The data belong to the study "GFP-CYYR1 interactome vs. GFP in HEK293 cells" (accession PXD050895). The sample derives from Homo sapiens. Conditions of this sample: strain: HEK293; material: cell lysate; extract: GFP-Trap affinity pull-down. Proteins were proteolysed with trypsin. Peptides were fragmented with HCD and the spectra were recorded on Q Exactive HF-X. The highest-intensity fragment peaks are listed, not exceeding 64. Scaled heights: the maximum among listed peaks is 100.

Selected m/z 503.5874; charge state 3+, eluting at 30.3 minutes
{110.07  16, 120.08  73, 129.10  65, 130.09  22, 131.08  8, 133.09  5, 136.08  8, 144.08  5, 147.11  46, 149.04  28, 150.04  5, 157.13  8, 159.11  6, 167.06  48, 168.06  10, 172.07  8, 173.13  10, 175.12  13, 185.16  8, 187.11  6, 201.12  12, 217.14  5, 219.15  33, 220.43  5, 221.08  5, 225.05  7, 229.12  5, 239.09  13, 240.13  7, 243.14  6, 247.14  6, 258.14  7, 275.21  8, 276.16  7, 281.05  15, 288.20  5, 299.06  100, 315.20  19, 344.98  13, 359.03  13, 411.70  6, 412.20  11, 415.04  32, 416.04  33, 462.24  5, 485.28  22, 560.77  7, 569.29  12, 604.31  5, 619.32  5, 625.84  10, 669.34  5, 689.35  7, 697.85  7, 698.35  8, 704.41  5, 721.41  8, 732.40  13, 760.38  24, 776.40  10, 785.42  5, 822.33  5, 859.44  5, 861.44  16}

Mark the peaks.
147.11 y1, 275.21 y2, 785.42 y6, 569.29 y9++, 625.84 y10++, 669.34 y11++, 697.85 y12++, 172.07 b2, 129.10 y1-H2O, 130.09 y1-NH3, 560.77 y9-NH3++, 689.35 y12-NH3++, 144.08 a2, 240.13 internal GSL-H2O, 258.14 internal GSL, 110.07 imm(H), 120.08 imm(F), 698.35 y12++ 13C

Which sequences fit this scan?
1. NGSLTNHFSFEKK (confidence 99%)

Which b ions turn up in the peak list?
b2.

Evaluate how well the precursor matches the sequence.
From the calculated m/z, 503.5879, an error of -1.0 ppm follows.

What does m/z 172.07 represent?
Peak at m/z 172.07, assigned b2: the first 2 residues (NG), charge 1+.